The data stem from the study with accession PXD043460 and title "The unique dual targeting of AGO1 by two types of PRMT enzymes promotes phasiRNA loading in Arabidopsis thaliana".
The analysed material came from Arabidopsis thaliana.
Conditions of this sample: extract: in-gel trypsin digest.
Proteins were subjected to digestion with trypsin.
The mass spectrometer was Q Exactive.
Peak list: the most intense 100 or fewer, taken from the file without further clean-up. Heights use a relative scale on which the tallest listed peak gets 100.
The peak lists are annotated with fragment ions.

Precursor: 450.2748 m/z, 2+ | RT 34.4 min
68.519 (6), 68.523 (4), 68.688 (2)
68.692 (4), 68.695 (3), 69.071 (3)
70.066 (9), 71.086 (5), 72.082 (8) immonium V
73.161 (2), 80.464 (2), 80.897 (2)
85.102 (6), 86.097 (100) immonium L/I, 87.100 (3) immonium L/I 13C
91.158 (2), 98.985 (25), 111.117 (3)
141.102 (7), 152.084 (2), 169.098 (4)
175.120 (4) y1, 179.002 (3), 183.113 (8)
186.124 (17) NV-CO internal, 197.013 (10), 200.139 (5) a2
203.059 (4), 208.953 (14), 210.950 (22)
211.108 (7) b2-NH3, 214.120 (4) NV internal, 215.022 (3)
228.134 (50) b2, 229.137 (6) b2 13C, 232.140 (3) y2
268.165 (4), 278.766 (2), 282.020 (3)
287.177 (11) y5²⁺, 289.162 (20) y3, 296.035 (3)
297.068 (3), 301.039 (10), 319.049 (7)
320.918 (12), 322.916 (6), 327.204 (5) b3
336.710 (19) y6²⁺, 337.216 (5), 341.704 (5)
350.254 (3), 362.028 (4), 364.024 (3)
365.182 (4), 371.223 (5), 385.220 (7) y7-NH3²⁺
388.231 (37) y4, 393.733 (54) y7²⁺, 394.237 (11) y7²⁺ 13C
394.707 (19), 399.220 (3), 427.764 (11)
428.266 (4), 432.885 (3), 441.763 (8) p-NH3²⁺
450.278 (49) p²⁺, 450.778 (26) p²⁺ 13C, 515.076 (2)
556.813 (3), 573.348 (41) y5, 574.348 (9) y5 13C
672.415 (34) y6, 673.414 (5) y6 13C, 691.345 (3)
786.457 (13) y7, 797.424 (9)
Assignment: INVK[Carbamidomethyl]VGGR 90%
Monoisotopic mass: 898.5348 Da
Error: +0.2 ppm
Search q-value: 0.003
Order not shown by the fragments: none